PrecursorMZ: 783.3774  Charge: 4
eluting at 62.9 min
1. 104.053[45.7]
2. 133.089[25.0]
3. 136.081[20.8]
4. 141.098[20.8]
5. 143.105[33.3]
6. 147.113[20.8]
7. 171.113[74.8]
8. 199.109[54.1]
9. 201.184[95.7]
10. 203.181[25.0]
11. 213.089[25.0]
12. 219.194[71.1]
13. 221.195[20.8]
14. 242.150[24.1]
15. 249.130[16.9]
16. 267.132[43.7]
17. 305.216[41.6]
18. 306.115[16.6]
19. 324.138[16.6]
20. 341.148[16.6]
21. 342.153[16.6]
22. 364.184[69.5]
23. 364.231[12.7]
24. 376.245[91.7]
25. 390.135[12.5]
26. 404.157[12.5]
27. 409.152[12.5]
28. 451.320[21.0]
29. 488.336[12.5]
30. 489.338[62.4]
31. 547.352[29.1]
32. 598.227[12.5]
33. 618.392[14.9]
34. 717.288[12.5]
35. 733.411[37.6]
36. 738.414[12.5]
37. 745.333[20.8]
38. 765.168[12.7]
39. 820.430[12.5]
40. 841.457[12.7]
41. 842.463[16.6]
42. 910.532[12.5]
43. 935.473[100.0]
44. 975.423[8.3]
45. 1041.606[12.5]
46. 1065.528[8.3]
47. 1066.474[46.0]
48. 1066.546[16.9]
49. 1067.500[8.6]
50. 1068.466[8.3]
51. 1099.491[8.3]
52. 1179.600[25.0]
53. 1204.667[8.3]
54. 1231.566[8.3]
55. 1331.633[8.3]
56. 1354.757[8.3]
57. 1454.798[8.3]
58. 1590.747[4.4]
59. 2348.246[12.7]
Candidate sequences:
1) (itraq8)-AIEDSDMLQETMEEYMNK(itraq8)PTF	90%
Elemental formula: C121[13C]14H212N30[15N]2O46S3; Error: -0.0 ppm; Intensity explained: 38%; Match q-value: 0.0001; Species: Homo sapiens; Stretches of unproven order: E3-D4, M7-L8, Q9-M16, N17-K18, T20-F21
Annotation:
1. 104.053[45.7] (imm M)
2. 133.089[25.0] (unknown)
3. 136.081[20.8] (unknown)
4. 141.098[20.8] (unknown)
5. 143.105[33.3] (unknown)
6. 147.113[20.8] (unknown)
7. 171.113[74.8] (unknown)
8. 199.109[54.1] (unknown)
9. 201.184[95.7] (unknown)
10. 203.181[25.0] (unknown)
11. 213.089[25.0] (unknown)
12. 219.194[71.1] (unknown)
13. 221.195[20.8] (unknown)
14. 242.150[24.1] (unknown)
15. 249.130[16.9] (unknown)
16. 267.132[43.7] (y2)
17. 305.216[41.6] (whole tag)
18. 306.115[16.6] (unknown)
19. 324.138[16.6] (unknown)
20. 341.148[16.6] (unknown)
21. 342.153[16.6] (unknown)
22. 364.184[69.5] (y3)
23. 364.231[12.7] (unknown)
24. 376.245[91.7] (b1)
25. 390.135[12.5] (internal-MEE)
26. 404.157[12.5] (unknown)
27. 409.152[12.5] (internal-YMN)
28. 451.320[21.0] (unknown)
29. 488.336[12.5] (unknown)
30. 489.338[62.4] (b2)
31. 547.352[29.1] (unknown)
32. 598.227[12.5] (unknown)
33. 618.392[14.9] (unknown)
34. 717.288[12.5] (unknown)
35. 733.411[37.6] (b4)
36. 738.414[12.5] (unknown)
37. 745.333[20.8] (unknown)
38. 765.168[12.7] (unknown)
39. 820.430[12.5] (b5)
40. 841.457[12.7] (internal-YMNK(itraq8))
41. 842.463[16.6] (unknown)
42. 910.532[12.5] (y5)
43. 935.473[100.0] (b6)
44. 975.423[8.3] (unknown)
45. 1041.606[12.5] (unknown)
46. 1065.528[8.3] (unknown)
47. 1066.474[46.0] (unknown)
48. 1066.546[16.9] (unknown)
49. 1067.500[8.6] (unknown)
50. 1068.466[8.3] (unknown)
51. 1099.491[8.3] (unknown)
52. 1179.600[25.0] (b8)
53. 1204.667[8.3] (unknown)
54. 1231.566[8.3] (unknown)
55. 1331.633[8.3] (unknown)
56. 1354.757[8.3] (unknown)
57. 1454.798[8.3] (unknown)
58. 1590.747[4.4] (unknown)
59. 2348.246[12.7] (unknown)

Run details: The analysed material came from Homo sapiens. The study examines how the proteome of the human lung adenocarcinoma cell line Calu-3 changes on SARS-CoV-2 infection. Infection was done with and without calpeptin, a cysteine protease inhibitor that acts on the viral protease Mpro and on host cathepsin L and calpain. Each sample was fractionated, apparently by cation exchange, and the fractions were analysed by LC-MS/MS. Sample conditions: strain: Calu-3; material: cells. The enzyme used for digestion was trypsin. Data acquired on TripleTOF 5600.